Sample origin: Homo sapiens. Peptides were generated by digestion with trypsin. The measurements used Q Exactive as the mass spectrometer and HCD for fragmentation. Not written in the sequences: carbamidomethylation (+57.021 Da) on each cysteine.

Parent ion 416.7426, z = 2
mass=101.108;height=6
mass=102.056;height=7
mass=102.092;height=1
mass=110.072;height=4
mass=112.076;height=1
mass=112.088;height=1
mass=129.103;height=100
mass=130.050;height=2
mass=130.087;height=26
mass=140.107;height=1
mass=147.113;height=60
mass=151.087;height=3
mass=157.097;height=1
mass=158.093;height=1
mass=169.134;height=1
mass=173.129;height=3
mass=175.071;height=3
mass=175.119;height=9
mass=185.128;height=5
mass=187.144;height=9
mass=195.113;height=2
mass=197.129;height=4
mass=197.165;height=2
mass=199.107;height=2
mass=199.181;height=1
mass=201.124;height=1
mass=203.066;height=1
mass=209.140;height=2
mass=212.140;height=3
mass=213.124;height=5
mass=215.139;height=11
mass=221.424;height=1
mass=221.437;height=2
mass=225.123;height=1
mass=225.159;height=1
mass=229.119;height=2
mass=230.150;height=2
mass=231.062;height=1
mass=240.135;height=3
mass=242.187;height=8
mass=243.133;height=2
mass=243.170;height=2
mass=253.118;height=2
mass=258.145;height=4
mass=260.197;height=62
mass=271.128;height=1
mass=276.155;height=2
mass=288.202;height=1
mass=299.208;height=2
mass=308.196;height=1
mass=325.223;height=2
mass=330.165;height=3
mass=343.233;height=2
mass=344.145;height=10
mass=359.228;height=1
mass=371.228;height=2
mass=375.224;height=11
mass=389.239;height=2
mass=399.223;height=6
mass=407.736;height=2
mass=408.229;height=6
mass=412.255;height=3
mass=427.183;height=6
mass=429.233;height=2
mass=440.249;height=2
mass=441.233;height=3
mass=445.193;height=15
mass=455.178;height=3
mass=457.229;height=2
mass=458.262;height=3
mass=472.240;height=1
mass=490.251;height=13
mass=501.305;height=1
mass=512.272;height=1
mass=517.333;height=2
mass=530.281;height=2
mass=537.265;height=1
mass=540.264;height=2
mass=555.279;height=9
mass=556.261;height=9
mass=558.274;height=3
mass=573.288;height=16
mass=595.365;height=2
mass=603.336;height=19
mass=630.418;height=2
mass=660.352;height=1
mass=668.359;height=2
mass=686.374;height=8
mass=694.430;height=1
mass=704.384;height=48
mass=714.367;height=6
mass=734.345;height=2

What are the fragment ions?
129.103	y1-H2O
260.197	y2
147.113	y1
704.384	y6
130.087	y1-NH3
603.336	y5
573.288	b5
445.193	int TIDD
490.251	y4
215.139	int TI
375.224	y3
344.145	int IDD
187.144	int TI-CO
556.261	b5-NH3
555.279	b5-H2O
242.187	y2-H2O
686.374	b6
408.229	p-NH3^2
101.108	a1
213.124	b2-NH3
197.129	int TI-H2O
458.262	b4
212.140	b2-H2O
441.233	b4-NH3
330.165	int TID
230.150	b2
407.736	p-H2O^2
343.233	b3
440.249	b4-H2O
243.170	y2-NH3
668.359	b6-H2O
229.119	int ID
457.229	int IDDL
325.223	b3-H2O
203.066	int DD-CO
472.240	y4-H2O
201.124	int ID-CO
231.062	int DD

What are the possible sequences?
KTIDDLK - 99%

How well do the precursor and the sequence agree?
Calculated m/z: 416.7424; error: +0.6 ppm.

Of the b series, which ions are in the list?
b2, b3, b4, b5 and b6.

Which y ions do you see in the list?
y1, y2, y3, y4, y5 and y6.

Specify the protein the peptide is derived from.
Unconventional prefoldin RPB5 interactor 1 (URI1, O94763), residues 126 to 132; it is shared, with other genes numbering 2.